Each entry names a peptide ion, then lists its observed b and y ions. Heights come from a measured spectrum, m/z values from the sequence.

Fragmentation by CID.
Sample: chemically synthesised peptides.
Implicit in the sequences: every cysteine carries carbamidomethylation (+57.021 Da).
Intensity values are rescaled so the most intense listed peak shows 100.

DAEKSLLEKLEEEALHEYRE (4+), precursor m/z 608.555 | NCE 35
(187.071 6) "b2"
(222.608 2) "b4++"
(234.116 2) "y3++"
(245.114 11) "y5+++"
(282.808 2) "y6+++"
(298.637 2) "y4++"
(304.162 5) "y2"
(306.487 2) "y7+++"
(316.114 7) "b3"
(322.666 2) "b6++"
(338.854 2) "b9+++"
(349.502 3) "y8+++"
(367.167 42) "y5++"
(376.548 2) "b10+++"
(392.516 2) "y9+++"
(419.563 2) "b11+++"
(423.709 7) "y6++"
(435.530 3) "y10+++"
(443.729 14) "b8++"
(444.209 8) "b4"
(459.227 27) "y7++"
(462.577 6) "b12+++"
(467.225 35) "y3"
(473.225 14) "y11+++"
(505.591 6) "b13+++"
(507.777 7) "b9++"
(515.923 30) "y12+++"
(523.749 43) "y8++"
(529.270 10) "b14+++"
(531.241 12) "b5"
(558.937 24) "y13+++"
(564.319 34) "b10++"
(566.965 10) "b15+++"
(588.270 36) "y9++"
(596.267 88) "y4"
(612.651 3) "b16+++"
(628.840 6) "b11++"
(634.327 11) "y15+++"
(644.325 6) "b6"
(652.791 57) "y10++"
(655.665 27) "b17+++"
(663.337 51) "y16+++"
(693.362 14) "b12++"
(706.036 69) "y17+++"
(709.333 100) "y11++"
(733.326 70) "y5"
(749.050 58) "y18+++"
(757.409 27) "b7"
(757.883 18) "b13++"
(762.053 33) "b19+++"
(772.729 12) "y19+++"
(773.381 41) "y12++"
(793.401 24) "b14++"
(837.902 90) "y13++"
(846.410 23) "y6"
(849.943 10) "b15++"
(886.452 24) "b8"
(894.444 8) "y14++"
(917.448 7) "y7"
(918.473 3) "b16++"
(950.986 1) "y15++"
(994.502 8) "y16++"
(1014.547 7) "b9"
(1046.490 3) "y8"
(1058.550 1) "y17++"
(1142.576 2) "b19++"
(1175.533 2) "y9"
(1256.673 2) "b11"

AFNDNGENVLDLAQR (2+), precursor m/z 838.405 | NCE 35
(303.178 16) "y2"
(333.156 2) "b3"
(374.215 43) "y3"
(448.183 7) "b4"
(487.299 44) "y4"
(562.226 7) "b5"
(602.326 97) "y5"
(614.818 2) "y11++"
(619.247 2) "b6"
(672.331 3) "y12++"
(715.410 100) "y6"
(729.353 36) "y13++"
(748.290 8) "b7"
(802.887 4) "y14++"
(814.478 24) "y7"
(862.333 4) "b8"
(928.521 47) "y8"
(961.401 31) "b9"
(1057.564 36) "y9"
(1074.485 24) "b10"
(1114.585 31) "y10"
(1189.512 22) "b11"
(1228.628 20) "y11"
(1302.596 26) "b12"
(1343.655 10) "y12"
(1373.633 15) "b13"
(1457.698 4) "y13"
(1501.692 8) "b14"

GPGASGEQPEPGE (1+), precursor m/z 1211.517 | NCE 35
(370.172 1) "b5"
(528.230 15) "y5"
(556.236 2) "b7"
(656.289 11) "y6"
(684.295 40) "b8"
(781.348 5) "b9"
(842.353 4) "y8"
(910.390 100) "b10"
(929.385 12) "y9"
(1000.422 3) "y10"
(1007.443 4) "b11"
(1057.443 14) "y11"
(1064.464 10) "b12"
(1154.496 4) "y12"

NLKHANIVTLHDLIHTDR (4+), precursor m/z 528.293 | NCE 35
(175.119 9) "y1"
(228.134 5) "b2"
(247.148 2) "b4++"
(264.630 11) "y4++"
(282.666 3) "b5++"
(290.146 2) "y2"
(297.512 2) "b8+++"
(331.194 5) "b9+++"
(336.174 3) "y8+++"
(339.688 14) "b6++"
(356.229 4) "b3"
(368.889 5) "b10+++"
(373.868 15) "y9+++"
(377.714 8) "y6++"
(391.194 6) "y3"
(396.230 21) "b7++"
(407.551 8) "y10+++"
(414.575 3) "b11+++"
(435.227 4) "y7++"
(440.574 18) "y11+++"
(445.764 21) "b8++"
(452.918 26) "b12+++"
(478.268 7) "y12+++"
(490.612 16) "b13+++"
(493.288 8) "b4"
(496.288 12) "b9++"
(503.757 42) "y8++"
(516.283 20) "y13+++"
(539.962 6) "y14+++"
(552.830 4) "b10++"
(560.299 9) "y9++"
(564.325 8) "b5"
(573.993 6) "b15+++"
(585.648 32) "y15+++"
(607.676 4) "b16+++"
(610.823 100) "y10++"
(621.359 4) "b11++"
(628.346 41) "y16+++"
(641.337 15) "y5"
(646.018 13) "b17+++"
(660.357 68) "y11++"
(666.041 11) "y17+++"
(678.368 21) "b6"
(716.899 7) "y12++"
(735.415 12) "b13++"
(754.421 5) "y6"
(773.920 8) "y13++"
(791.452 10) "b7"
(809.439 3) "y14++"
(869.448 9) "y7"
(877.968 3) "y15++"
(890.521 2) "b8"
(1006.506 1) "y8"

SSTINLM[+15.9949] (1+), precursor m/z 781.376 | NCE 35
(279.137 21) "y2"
(389.203 6) "b4"
(393.180 64) "y3"
(503.246 24) "b5"
(506.264 23) "y4"
(607.312 24) "y5"
(616.330 100) "b6"

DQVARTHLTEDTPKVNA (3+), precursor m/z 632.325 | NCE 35
(204.098 4) "y2"
(216.134 2) "y4++"
(244.093 26) "b2"
(285.653 1) "b5++"
(303.166 7) "y3"
(343.161 6) "b3"
(404.707 36) "b7++"
(414.198 4) "b4"
(431.261 16) "y4"
(437.219 2) "y8++"
(461.249 100) "b8++"
(487.743 3) "y9++"
(511.773 44) "b9++"
(528.314 43) "y5"
(544.285 9) "y10++"
(570.299 21) "b5"
(576.294 50) "b10++"
(612.815 7) "y11++"
(663.338 8) "y12++"
(671.347 12) "b6"
(684.331 49) "b12++"
(732.857 19) "b13++"
(741.389 27) "y13++"
(744.389 39) "y7"
(776.908 54) "y14++"
(796.905 43) "b14++"
(808.406 54) "b7"
(826.442 80) "y15++"
(846.439 46) "b15++"
(873.431 36) "y8"
(890.471 4) "y16++"
(903.461 21) "b16++"
(921.490 15) "b8"
(974.479 62) "y9"
(1022.538 2) "b9"
(1087.563 11) "y10"
(1151.580 2) "b10"
(1266.607 2) "b11"
(1367.655 5) "b12"

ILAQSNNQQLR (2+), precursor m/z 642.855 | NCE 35
(227.175 12) "b2"
(288.203 8) "y2"
(298.213 5) "b3"
(416.262 13) "y3"
(426.271 7) "b4"
(430.223 2) "y7++"
(494.252 30) "y8++"
(513.303 8) "b5"
(529.771 100) "y9++"
(544.320 14) "y4"
(586.313 18) "y10++"
(627.346 4) "b6"
(658.363 17) "y5"
(741.389 3) "b7"
(772.406 27) "y6"
(859.438 58) "y7"
(869.448 5) "b8"
(987.497 18) "y8"
(997.506 4) "b9"
(1058.534 32) "y9"
(1110.590 8) "b10"

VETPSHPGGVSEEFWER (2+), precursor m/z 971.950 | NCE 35
(304.162 2) "y2"
(490.241 2) "y3"
(637.309 8) "y4"
(646.799 4) "y11++"
(651.310 14) "b6"
(715.328 7) "y12++"
(748.362 3) "b7"
(758.844 5) "y13++"
(766.352 7) "y5"
(805.384 1) "b8"
(807.371 41) "y14++"
(857.895 45) "y15++"
(862.405 2) "b9"
(895.394 2) "y6"
(922.416 3) "y16++"
(961.474 4) "b10"
(982.427 9) "y7"
(1081.495 3) "y8"
(1138.516 4) "y9"
(1177.548 2) "b12"
(1195.538 6) "y10"
(1292.591 100) "y11"
(1306.591 3) "b13"
(1429.650 4) "y12"
(1453.659 1) "b14"
(1516.682 1) "y13"
(1613.734 3) "y14"
(1768.781 2) "b16"

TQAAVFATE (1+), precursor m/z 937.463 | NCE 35
(301.151 4) "b3"
(320.145 1) "y3"
(372.188 2) "b4"
(467.214 6) "y4"
(471.256 37) "b5"
(566.282 15) "y5"
(618.325 48) "b6"
(637.319 9) "y6"
(689.362 97) "b7"
(708.356 17) "y7"
(790.409 100) "b8"